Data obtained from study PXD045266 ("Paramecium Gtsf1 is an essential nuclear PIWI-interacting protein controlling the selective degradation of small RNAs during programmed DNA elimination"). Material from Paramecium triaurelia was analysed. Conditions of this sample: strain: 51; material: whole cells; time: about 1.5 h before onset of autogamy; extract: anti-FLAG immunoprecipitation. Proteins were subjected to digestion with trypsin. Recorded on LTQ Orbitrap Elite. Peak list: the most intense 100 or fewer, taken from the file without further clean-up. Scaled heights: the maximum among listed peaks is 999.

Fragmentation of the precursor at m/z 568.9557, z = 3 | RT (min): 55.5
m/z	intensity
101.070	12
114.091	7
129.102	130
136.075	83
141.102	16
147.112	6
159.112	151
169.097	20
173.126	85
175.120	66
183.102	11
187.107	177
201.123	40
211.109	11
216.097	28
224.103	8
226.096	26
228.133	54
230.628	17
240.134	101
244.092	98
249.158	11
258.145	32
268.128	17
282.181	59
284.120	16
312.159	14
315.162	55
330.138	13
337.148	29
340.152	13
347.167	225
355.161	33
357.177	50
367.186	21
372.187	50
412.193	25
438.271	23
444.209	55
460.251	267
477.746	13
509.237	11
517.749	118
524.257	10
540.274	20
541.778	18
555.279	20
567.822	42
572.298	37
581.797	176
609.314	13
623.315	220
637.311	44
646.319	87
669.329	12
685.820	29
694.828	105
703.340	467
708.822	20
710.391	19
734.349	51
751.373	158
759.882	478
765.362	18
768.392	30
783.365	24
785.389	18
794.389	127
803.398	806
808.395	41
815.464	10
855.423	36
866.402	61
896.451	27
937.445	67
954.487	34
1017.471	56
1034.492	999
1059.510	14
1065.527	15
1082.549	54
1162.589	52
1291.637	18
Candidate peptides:
1) VSLNEKPSDQFLGDR - confident, 99%
Modified residues: none
Bonds covered: 10 of 14
Source protein: Uncharacterized protein (POCTA_138.1.T0090058, A0A8S1SCR8)
Location: 3963-3977
Neutral mass: 1703.845 Da
Residues the ladder does not order: S8-F11, G13-D14
Fragment annotation: imm Q (101.070); a2 (159.112); b2-H2O (169.097); y1 (175.120); b2 (187.107); internal SL (201.123); internal NE-CO (216.097); internal LN (228.133); y4++ (230.628); internal EK-H2O (240.134); internal NE (244.092); internal EK (258.145); b3-H2O (282.181); y3-NH3 (330.138); y3 (347.167); internal LNE (357.177); internal NEK (372.187); internal SLNE (444.209); y4 (460.251); y9-NH3++ (509.237); y9++ (517.749); y10++ (581.797); b11++ (623.315); y11-H2O++ (637.311); y11++ (646.319); y12-NH3++ (694.828); y12++ (703.340); y13-NH3++ (751.373); y13++ (759.882); y14-H2O++ (794.389); y14++ (803.398); y8 (937.445); y9-NH3 (1017.471); y9 (1034.492); y10 (1162.589); y11 (1291.637)